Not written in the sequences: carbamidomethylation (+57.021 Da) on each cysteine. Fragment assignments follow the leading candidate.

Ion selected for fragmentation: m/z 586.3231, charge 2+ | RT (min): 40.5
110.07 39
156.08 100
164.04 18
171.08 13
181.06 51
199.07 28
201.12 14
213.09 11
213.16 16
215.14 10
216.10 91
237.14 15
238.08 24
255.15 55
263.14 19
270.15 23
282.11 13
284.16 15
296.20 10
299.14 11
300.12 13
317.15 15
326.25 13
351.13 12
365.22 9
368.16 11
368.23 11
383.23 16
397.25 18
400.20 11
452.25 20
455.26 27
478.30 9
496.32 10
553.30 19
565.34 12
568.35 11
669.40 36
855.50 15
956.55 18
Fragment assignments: y_1 +H = 156.08, y_2 +V = 255.15, y_3 +I = 368.23, y_4 +S = 455.26, y_5 +L = 568.35, y_6 +T = 669.40, y_8 +SV = 855.50, y_9 +T = 956.55, b_2 +SQ = 216.10, b_3 +T = 317.15, y_2-H2O = 237.14, b_2-NH3 = 199.07, b_3-H2O = 299.14, b_3-NH3 = 300.12, internal-VT = 201.12, internal-IV = 213.16, internal-TL = 215.14, imm H = 110.07
Possible peptides:
#1 SQTSVTLSIVH (confidence 0.99)
Modifications: none
Precursor mass error: +6.1 ppm
Matched intensity: 59%
Cleavages seen: 8 of 10
Protein: Amyloid-beta A4 precursor protein-binding family A member 3 (APBA3, O96018)
Neutral mass: 1170.632 Da
Order not shown by the fragments: S1-Q2, S4-V5

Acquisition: The sample was prepared from Homo sapiens. The technique used to fragment the peptides was HCD.